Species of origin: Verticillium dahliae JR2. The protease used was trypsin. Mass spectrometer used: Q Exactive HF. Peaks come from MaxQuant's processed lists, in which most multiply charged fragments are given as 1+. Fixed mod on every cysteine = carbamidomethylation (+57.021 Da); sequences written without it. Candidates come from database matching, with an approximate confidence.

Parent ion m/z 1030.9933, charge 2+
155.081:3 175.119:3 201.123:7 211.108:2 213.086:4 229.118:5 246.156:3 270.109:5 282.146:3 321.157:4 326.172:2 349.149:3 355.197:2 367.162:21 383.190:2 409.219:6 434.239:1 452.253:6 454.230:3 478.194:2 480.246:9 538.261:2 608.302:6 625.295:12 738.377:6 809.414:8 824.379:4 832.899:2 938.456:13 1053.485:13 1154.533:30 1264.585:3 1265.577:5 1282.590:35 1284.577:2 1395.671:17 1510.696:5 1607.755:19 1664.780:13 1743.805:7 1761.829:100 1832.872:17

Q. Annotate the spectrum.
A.
- 1761.829: y16
- 1282.590: y11
- 1154.533: y10
- 367.162: PGPD internal
- 1607.755: y14
- 1832.872: y17
- 1395.671: y12
- 1664.780: y15
- 938.456: y8
- 1053.485: y9
- 625.295: y5
- 480.246: PGPDI internal
- 809.414: y7
- 1743.805: y16-H2O
- 201.123: a2
- 738.377: y6
- 608.302: PGPDIQ internal
- 409.219: y3
- 229.118: b2
- 1510.696: y13
- 270.109: GPD internal
- 824.379: y15-NH3++
- 213.086: PD internal
- 155.081: PG internal
- 1264.585: y11-H2O
- 175.119: y1
- 282.146: b3-H2O
- 246.156: y2
- 454.230: b5
- 383.190: GPDI internal
- 538.261: y4
- 326.172: PDI internal
- 832.899: y15++
- 211.108: b2-H2O

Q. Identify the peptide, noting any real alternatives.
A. EVAPGPDIQTDEALSEYAR (99%)

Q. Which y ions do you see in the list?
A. y1, y2, y3, y4, y5, y6, y7, y8, y9, y10, y11, y12, y13, y14, y15, y16 and y17.

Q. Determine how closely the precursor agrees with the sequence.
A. theoretical_mz=1030.9922; error=+1.1 ppm.